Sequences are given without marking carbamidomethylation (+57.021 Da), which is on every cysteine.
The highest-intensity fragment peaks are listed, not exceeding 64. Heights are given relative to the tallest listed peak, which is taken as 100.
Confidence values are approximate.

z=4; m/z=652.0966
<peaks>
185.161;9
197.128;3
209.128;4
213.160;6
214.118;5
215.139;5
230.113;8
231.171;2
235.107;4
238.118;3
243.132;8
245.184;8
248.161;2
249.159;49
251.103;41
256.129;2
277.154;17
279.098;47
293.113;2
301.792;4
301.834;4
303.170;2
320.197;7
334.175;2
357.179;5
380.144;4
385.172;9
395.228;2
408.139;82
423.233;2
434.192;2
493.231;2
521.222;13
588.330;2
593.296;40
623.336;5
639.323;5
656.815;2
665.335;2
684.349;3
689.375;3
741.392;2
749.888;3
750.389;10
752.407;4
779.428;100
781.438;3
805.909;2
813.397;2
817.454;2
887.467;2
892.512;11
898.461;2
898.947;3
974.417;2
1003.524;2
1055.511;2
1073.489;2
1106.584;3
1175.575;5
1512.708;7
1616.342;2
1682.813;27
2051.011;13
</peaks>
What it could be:
1. VLTQLGPTIGLAEHGDADKTGGLWR | 90%
Calculated monoisotopic mass: 2604.3660 Da
Backbone bonds with an ion: 13 of 24
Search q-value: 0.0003
Observed mass: 2604.357 Da
Order not shown by the fragments: V1-L2, T3-L5, P7-T8, A12-E13, G15-D16, A17-D18, G21-R25
What each peak is:
- 185.161: a2
- 213.160: b2
- 588.330: y5
- 656.815: y12²⁺
- 665.335: y19³⁺
- 684.349: y20³⁺
- 689.375: y6
- 813.397: y15²⁺
- 817.454: y7
- 898.461: y17²⁺
- 1003.524: y9
- 1175.575: y11
- 1512.708: y14
- 1682.813: y16
- 2051.011: y20

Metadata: The sample was prepared from Sordaria macrospora. Experimental condition: strain: R19027 (wild type); genotype: wild type; genome: PRJNA391581; material: mycelium; time: 7 days; medium: BMM liquid medium; method: trypsin digestion, pH 8. The protease here was trypsin.